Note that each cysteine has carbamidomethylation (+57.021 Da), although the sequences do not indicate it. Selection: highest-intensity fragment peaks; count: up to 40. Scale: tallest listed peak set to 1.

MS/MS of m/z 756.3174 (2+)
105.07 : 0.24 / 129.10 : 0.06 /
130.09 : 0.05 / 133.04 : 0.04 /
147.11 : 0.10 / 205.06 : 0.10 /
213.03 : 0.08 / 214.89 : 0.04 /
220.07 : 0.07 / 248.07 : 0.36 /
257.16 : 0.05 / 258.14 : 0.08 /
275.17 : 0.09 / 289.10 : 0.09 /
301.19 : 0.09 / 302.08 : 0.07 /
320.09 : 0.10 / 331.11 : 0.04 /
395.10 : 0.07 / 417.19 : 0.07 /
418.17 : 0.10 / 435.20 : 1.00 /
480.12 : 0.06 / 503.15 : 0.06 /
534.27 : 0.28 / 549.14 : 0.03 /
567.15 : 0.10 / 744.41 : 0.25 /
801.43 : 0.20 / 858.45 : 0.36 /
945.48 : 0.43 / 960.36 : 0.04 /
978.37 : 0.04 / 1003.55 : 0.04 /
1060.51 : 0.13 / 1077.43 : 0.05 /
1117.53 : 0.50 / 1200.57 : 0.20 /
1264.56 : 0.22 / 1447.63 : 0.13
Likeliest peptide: SCM(+15.99)GDSGGPLVCQK, probability 0.99
Modified residues: oxidation on M3
Monoisotopic mass: 1510.6214 Da
Share of listed intensity explained: 89%
Backbone bonds with an ion: 11 of 13
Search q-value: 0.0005
Order not fixed by the main ion series: S1-C2, P9-L10
Annotated peaks:
147.11: y1
275.17: y2
435.20: y3
534.27: y4
744.41: y6
801.43: y7
858.45: y8
945.48: y9
1060.51: y10
1117.53: y11
1264.56: y12
248.07: b2
395.10: b3
567.15: b5
978.37: b10
1077.43: b11
129.10: y1-H2O
130.09: y1-NH3
257.16: y2-H2O
258.14: y2-NH3
417.19: y3-H2O
418.17: y3-NH3
1200.57: y12-CH4SO
331.11: b3-CH4SO
503.15: b5-CH4SO
549.14: b5-H2O
960.36: b10-H2O
220.07: a2
205.06: internal M(+15.99)G
289.10: internal CQ
320.09: internal M(+15.99)GD
480.12: internal CM(+15.99)GD
133.04: imm(C(cam))

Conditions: Source species: Homo sapiens. The sample: strain: U2OS; material: cell lysate pull-down (bound fraction); extract: nanotrap immunoprecipitation. Cleaved with trypsin. Spectrometer: Q Exactive HF. Fragments with a clear isotope pattern were recalculated as singly charged ions.